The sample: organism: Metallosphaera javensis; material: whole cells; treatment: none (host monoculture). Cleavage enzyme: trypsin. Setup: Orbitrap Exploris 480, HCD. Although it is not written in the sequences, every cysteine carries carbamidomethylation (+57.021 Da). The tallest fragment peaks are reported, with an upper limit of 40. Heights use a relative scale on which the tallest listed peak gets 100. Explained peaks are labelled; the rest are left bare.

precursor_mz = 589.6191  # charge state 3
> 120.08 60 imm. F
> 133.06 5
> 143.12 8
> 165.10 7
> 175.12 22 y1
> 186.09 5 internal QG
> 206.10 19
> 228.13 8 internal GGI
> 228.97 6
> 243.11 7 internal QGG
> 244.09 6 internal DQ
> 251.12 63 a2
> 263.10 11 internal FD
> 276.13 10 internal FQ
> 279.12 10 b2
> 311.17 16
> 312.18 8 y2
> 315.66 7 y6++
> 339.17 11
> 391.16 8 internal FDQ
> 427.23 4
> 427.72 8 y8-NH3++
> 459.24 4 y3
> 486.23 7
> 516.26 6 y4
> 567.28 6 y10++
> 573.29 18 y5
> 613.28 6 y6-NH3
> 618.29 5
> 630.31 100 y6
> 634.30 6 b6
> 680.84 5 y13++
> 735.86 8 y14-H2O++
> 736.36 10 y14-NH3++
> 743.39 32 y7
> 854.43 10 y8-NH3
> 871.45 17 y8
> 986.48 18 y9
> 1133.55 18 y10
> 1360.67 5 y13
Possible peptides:
* MFQGGIFDQLGGGFHR | 99%
Explained intensity: 85% | Bond coverage: 12 of 15 | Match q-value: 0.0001 | Residues whose order the peaks leave open: M1-F2, G4-I6